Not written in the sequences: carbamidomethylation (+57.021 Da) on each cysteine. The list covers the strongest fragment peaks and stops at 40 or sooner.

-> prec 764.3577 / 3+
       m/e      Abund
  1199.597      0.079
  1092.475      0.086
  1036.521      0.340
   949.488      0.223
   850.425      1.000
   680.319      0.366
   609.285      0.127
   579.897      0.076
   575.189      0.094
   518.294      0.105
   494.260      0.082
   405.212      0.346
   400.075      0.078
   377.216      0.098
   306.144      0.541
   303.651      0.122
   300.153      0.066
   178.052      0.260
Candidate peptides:
#1 SAFVISDDQEYSVGLADAFEK | 90%
PTMs: none
Molecular formula: C102H151N23O37
Calculated mass: 2290.0641 Da
Intensity explained: 85%
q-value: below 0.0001
From protein: Branched-chain amino acid ABC transporter periplasmic protein (RAM_31480, A0A9R0UBG1)
Location: 170-190
Protein's organism: Amycolatopsis mediterranei
Observed mass: 2290.051 Da
Assignments: 494.260: y4, 609.285: y5, 680.319: y6, 850.425: y8, 949.488: y9, 1036.521: y10, 1199.597: y11, 306.144: b3, 405.212: b4, 518.294: b5, 1092.475: b10, 377.216: a4, 300.153: internal LAD

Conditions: The sample was obtained from Amycolatopsis mediterranei S699. Sample details: material: cells. Proteolysis was carried out with trypsin. Spectrometer: Q Exactive.